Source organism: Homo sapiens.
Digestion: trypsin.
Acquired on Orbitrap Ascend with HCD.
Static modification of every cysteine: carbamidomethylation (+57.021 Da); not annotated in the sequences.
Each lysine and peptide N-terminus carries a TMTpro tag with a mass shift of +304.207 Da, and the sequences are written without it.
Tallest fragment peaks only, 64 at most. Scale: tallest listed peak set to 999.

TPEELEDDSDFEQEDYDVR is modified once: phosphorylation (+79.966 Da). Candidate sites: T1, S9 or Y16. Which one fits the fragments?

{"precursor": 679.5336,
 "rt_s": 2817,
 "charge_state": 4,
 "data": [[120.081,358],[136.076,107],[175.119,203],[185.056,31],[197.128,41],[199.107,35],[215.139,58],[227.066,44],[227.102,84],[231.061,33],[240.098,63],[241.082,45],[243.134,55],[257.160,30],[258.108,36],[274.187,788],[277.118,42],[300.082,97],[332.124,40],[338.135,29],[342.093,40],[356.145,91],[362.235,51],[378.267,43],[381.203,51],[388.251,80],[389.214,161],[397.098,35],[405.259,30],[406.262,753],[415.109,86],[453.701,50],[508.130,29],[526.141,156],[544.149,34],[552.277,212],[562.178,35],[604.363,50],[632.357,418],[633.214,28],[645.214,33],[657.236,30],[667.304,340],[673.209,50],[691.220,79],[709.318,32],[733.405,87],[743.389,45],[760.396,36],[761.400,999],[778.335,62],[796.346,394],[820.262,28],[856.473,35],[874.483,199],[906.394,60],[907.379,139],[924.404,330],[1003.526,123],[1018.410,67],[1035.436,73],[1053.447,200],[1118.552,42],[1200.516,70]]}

Result: site S9, TPEELEDDS[+79.9663]DFEQEDYDVR. The fragment evidence, y5 at 667.304, y6 at 796.346 and y7 at 924.404, agrees with S9 but not with Y16. The ion evidence from b1 at 406.262, b3 at 632.357 and b4 at 761.400 matches a modified S9 and not a modification on T1.

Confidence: 0.99
Fragment ions: [(761.400, "b4"), (274.187, "y2"), (406.262, "b1"), (632.357, "b3"), (796.346, "y6"), (120.081, "immonium F"), (667.304, "y5"), (924.404, "y7"), (552.277, "y4"), (175.119, "y1"), (1053.447, "y8"), (874.483, "b5"), (389.214, "y3"), (907.379, "y7-NH3"), (1003.526, "b6"), (136.076, "immonium Y"), (356.145, "int PEE"), (733.405, "a4"), (227.102, "int PE"), (1035.436, "y8-H2O"), (1200.516, "y9"), (240.098, "int EQ-H2O"), (778.335, "y6-H2O"), (906.394, "y7-H2O"), (215.139, "int EL-CO"), (243.134, "int EL"), (604.363, "a3"), (453.701, "y7-H2O²⁺"), (743.389, "b4-H2O"), (378.267, "a1"), (1118.552, "b7"), (277.118, "int FE"), (258.108, "int EQ"), (199.107, "int PE-CO"), (856.473, "b5-H2O"), (231.061, "int DD"), (257.160, "y2-NH3"), (338.135, "int PEE-H2O")]